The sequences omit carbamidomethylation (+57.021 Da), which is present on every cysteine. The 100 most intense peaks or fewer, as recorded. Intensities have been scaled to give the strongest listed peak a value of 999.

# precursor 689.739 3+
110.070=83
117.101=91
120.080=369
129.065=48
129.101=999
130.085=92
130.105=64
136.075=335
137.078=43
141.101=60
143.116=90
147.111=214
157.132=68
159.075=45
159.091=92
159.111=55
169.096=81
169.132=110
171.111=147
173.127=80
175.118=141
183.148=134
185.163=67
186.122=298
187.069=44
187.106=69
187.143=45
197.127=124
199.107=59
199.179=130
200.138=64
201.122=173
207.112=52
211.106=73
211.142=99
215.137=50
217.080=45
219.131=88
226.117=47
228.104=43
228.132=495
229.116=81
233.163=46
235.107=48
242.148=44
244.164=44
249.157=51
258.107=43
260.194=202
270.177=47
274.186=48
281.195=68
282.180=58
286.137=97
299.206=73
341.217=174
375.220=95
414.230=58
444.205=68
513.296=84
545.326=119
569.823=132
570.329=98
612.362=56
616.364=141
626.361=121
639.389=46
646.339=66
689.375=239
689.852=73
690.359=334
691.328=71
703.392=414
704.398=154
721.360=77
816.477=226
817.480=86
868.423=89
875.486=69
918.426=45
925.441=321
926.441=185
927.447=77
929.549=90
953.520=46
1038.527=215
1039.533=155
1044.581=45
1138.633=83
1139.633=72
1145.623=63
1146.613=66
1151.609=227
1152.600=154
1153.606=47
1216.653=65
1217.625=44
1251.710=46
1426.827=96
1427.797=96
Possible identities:
* GKLDVKPLATDLLSAGIDLK, probability 99%
Molecular formula: C93H163N23O29
Matched intensity: 39%
Cleavages seen: 15 of 19
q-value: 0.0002
Order not shown by the fragments: G1-K2, K6-L8, G16-I17
Marked peaks: 129.101 y(1)-18, 130.085 y(1)-17, 130.105 y(1)-18 M+1, 141.101 b(3)-18^2+, 147.111 y(1), 169.096 b(2)-17, 186.122 b(2), 199.107 b(4)-17^2+, 242.148 internal-AGI, 260.194 y(2), 281.195 b(3)-18, 282.180 b(3)-17, 286.137 internal-GID, 299.206 b(3), 375.220 y(3), 414.230 b(4), 513.296 b(5), 545.326 y(5), 569.823 b(11)^2+, 570.329 b(11)^2+ M+1, 616.364 y(6), 626.361 b(12)^2+, 703.392 y(7), 704.398 y(7) M+1, 816.477 y(8), 817.480 y(8) M+1, 929.549 y(9), 1044.581 y(10), 1138.633 b(11), 1139.633 b(11) M+1, 1145.623 y(11), 1216.653 y(12), 1251.710 b(12)

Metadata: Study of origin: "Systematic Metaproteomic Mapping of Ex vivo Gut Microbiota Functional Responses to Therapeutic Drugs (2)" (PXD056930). Experimental condition: organism: human gut metagenome; material: feces (ex vivo cultured gut microbiota). The digestion used trypsin. Setup: Orbitrap Exploris 480, HCD.